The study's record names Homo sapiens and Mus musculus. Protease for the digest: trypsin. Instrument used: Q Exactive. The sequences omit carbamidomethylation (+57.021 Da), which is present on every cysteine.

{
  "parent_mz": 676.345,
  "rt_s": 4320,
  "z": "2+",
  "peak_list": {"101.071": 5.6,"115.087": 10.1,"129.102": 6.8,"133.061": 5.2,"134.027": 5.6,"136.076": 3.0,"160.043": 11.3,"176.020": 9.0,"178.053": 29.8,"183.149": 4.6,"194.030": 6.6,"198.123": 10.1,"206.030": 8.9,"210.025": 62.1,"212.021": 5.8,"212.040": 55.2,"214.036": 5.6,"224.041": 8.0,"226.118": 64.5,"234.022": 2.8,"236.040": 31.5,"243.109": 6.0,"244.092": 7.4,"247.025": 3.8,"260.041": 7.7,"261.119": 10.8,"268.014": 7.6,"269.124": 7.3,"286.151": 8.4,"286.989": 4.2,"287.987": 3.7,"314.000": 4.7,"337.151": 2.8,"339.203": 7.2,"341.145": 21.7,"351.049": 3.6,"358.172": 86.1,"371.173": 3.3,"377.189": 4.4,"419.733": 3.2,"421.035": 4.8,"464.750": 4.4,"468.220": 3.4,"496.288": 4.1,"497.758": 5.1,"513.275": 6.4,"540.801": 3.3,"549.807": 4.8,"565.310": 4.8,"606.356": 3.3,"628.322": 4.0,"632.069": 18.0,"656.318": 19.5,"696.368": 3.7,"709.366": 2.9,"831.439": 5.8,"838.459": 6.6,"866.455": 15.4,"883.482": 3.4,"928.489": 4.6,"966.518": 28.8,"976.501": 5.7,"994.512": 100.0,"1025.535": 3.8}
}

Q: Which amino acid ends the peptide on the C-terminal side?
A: Asparagine, written N.

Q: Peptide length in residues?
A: Peptide length = 11 residues.

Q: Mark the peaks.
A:
133.061: y1
261.119: y2
358.172: y3
696.368: y6
286.151: b2
496.288: b4
656.318: b5
377.189: b6(2+)
866.455: b7
994.512: b8
497.758: b8(2+)
243.109: y2-H2O
244.092: y2-NH3
341.145: y3-NH3
468.220: y4-H2O
269.124: b2-NH3
976.501: b8-H2O
628.322: a5
838.459: a7
966.518: a8
339.203: int(PLQ)
371.173: int(PLC)
709.366: int(PLCPLQ)
101.071: imm. Q

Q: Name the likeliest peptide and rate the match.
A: ERPLCPLQPQN (prob. 0.99)

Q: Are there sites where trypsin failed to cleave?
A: There are none.

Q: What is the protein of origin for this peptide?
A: Clustered mitochondria protein homolog (CLUH, O75153, Homo sapiens), residues 196 to 206; it is shared, with other genes numbering 1.